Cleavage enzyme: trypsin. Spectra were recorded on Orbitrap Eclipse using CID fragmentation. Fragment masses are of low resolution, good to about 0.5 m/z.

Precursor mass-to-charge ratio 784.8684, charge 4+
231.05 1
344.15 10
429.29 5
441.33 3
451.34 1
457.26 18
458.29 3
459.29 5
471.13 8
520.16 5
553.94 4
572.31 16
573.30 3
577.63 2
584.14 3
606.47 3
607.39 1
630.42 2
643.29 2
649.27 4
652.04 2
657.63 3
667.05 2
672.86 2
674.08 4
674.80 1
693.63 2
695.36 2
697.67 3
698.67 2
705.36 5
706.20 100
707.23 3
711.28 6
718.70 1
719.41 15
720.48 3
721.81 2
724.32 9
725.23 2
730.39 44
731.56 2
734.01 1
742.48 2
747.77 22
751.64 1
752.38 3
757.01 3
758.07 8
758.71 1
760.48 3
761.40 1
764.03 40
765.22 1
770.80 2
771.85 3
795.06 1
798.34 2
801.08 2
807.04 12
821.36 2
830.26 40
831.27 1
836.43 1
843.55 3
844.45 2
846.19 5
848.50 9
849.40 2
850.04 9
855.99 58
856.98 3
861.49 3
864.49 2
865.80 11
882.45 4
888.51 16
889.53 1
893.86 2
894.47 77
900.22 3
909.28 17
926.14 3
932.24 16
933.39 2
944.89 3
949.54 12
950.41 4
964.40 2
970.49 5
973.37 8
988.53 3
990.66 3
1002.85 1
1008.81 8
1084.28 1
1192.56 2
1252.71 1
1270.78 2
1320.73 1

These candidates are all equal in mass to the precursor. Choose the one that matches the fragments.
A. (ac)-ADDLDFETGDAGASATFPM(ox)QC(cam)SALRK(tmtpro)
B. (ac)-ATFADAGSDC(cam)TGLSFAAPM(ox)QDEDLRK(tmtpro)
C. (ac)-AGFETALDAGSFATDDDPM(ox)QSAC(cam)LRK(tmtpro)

Answer: A, (ac)-ADDLDFETGDAGASATFPM(ox)QC(cam)SALRK(tmtpro).

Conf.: confident, 99%
Annotation: 344.15 (b3), 429.29 (a4), 457.26 (b4), 458.29 (b4+i), 572.31 (b5), 573.30 (b5+i), 657.63 (y8^2), 706.20 (y9^2), 719.41 (b6), 730.39 (y18^3), 764.03 (y19^3), 807.04 (y20^3), 830.26 (y11^2), 848.50 (b7), 849.40 (b7+i), 855.99 (y21^3), 865.80 (y12^2), 888.51 (y22-H2O^3 or y22-NH3^3), 894.47 (y22^3), 909.28 (y13^2), 932.24 (y23^3), 949.54 (b8), 950.41 (b8+i), 973.37 (y15^2), 988.53 (b9-H2O)